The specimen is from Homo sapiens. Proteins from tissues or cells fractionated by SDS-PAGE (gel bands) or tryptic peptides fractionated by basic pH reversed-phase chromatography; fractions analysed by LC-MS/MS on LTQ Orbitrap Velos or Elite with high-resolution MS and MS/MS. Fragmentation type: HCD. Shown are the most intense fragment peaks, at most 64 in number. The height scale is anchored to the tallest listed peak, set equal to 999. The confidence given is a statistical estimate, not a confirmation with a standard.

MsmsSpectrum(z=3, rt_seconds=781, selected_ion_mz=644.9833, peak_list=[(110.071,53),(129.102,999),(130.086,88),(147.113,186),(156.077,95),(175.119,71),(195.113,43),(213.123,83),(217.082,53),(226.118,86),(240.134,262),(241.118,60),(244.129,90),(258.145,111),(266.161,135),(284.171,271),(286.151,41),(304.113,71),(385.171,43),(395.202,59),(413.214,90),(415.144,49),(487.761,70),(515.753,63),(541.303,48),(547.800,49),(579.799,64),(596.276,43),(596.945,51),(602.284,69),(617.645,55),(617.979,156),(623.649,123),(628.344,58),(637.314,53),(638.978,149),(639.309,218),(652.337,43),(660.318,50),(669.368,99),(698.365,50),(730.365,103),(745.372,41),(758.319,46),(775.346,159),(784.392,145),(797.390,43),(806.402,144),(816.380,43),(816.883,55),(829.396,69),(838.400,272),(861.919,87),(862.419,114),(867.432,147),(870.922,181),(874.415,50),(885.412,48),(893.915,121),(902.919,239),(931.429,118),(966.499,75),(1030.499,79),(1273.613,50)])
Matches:
#1 KESESVDKVM[+15.9949]DQKEHK	99%
Calculated monoisotopic mass: 1931.9259 Da | Intensity explained: 82% | Bonds covered: 13 of 15
Peaks accounted for:
110.071  Imm-H
129.102  y1-H2O
130.086  y1-NH3
147.113  y1
217.082  internal-ES
240.134  b2-H2O
241.118  b2-NH3
244.129  internal-DK
258.145  b2
266.161  y2-H2O
284.171  y2
304.113  internal-SES
395.202  y3-H2O
413.214  y3
515.753  y8++
541.303  y4
547.800  y9-CH4SO++
579.799  y9++
602.284  y15+++
623.649  precursor-CH4SO+++
637.314  y10++
638.978  precursor-H2O+++
639.309  precursor-NH3+++
652.337  y5-NH3
660.318  b6
669.368  y5
698.365  y12-CH4SO++
730.365  y12++
758.319  b7-NH3
775.346  b7
784.392  y6
806.402  y14-CH4SO++
816.380  b14-H2O++
816.883  b14-H2O++ M+1
829.396  y14-H2O++
838.400  y14++
867.432  y7-CH4SO
870.922  y15-CH4SO++
885.412  b15-NH3++
893.915  b15++
902.919  y15++
931.429  y7
966.499  y8-CH4SO
1030.499  y8
1273.613  y10